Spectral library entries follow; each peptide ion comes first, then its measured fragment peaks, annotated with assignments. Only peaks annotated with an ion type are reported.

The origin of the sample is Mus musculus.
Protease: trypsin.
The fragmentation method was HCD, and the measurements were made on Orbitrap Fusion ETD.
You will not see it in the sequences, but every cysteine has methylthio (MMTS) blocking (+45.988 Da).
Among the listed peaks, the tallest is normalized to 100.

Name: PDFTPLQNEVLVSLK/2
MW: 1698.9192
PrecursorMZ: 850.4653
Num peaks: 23
120.081 21 immonium F
129.102 6 y1-H2O
130.087 5 y1-NH3
147.113 10 y1
185.092 6 a2
213.087 53 b2
249.125 6 int. FT
339.203 6 int. PLQ
347.229 20 y3
360.156 40 b3
433.209 10 a4
443.195 23 b4-H2O
446.296 10 y4
461.204 18 b4
559.388 8 y5
582.291 12 int. PLQNE
620.369 13 y11²⁺
670.897 7 y12²⁺
681.359 11 int. PLQNEV
901.544 11 y8
1029.599 16 y9
1239.734 100 y11
1340.776 8 y12
Match confidence: 99%